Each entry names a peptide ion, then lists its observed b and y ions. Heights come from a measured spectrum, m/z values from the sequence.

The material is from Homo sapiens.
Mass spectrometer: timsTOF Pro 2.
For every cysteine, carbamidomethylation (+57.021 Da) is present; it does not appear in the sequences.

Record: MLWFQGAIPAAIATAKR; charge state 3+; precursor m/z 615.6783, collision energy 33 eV
374.251	19	y3
401.251	100	y8(2+)
431.211	10	b3
449.777	66	y9(2+)
475.299	21	y4
546.336	44	y5
578.280	24	b4
659.420	26	y6
707.912	56	y14(2+)
730.457	32	y7
801.494	10	y8
898.547	59	y9
947.481	25	b8
1011.631	20	y10
1139.690	21	y12
1414.817	30	y14

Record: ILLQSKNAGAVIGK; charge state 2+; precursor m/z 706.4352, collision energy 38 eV
204.134	95	y2
317.218	69	y3
340.259	46	b3
416.287	74	y4
487.324	14	y5
544.345	33	y6
555.350	15	b5
615.382	47	y7
729.425	60	y8
857.520	45	y9
925.547	31	b9
944.552	44	y10
996.584	28	b10
1072.611	73	y11
1095.652	32	b11
1185.695	100	y12
1265.758	58	b13

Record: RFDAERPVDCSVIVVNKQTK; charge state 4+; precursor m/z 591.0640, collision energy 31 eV
419.204	20	b3
486.257	51	b8(2+)
504.314	100	y4
543.770	86	b9(2+)
618.357	69	y5
619.283	95	b5
623.785	42	b10(2+)
667.301	17	b11(2+)
716.836	38	b12(2+)
717.425	65	y6
773.378	15	b13(2+)
816.494	32	y7

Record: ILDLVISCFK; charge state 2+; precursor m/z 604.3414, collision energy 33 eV
342.202	68	b3
454.212	59	y3
455.286	100	b4
541.244	79	y4
654.328	69	y5
753.396	67	y6
866.480	43	y7
981.507	33	y8
1094.591	13	y9

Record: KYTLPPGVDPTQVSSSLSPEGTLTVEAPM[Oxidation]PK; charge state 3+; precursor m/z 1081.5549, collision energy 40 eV
506.297	48	b4
649.343	100	b12(2+)
688.333	74	y6
693.353	54	y13(2+)
885.967	80	b17(2+)
929.483	76	b18(2+)
971.520	26	b9
1037.522	42	y20(2+)
1042.531	100	b20(2+)
1121.566	24	b22(2+)
1385.698	42	y13

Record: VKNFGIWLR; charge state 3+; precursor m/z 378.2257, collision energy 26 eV
228.171	48	b2
288.203	62	y2
342.214	30	b3
474.282	100	y3
489.282	16	b4
587.366	19	y4

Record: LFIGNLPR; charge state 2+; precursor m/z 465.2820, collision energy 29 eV
272.172	52	y2
385.256	65	y3
499.299	14	y4
556.320	64	y5
658.392	27	b6
669.404	100	y6
816.473	38	y7

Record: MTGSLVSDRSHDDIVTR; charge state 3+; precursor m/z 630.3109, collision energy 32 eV
290.117	22	b3
377.149	21	b4
428.220	23	y7(2+)
488.319	42	y4
490.233	23	b5
549.786	77	y9(2+)
603.346	19	y5
650.816	27	y11(2+)
700.350	17	y12(2+)
718.373	42	y6
756.892	34	y13(2+)
800.408	11	y14(2+)
828.919	71	y15(2+)
879.442	100	y16(2+)
942.464	17	y8

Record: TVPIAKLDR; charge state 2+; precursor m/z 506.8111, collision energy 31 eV
290.146	15	y2
298.176	8	b3
403.230	16	y3
531.325	8	y4
602.362	100	y5
715.446	29	y6
812.499	39	y7
838.503	19	b8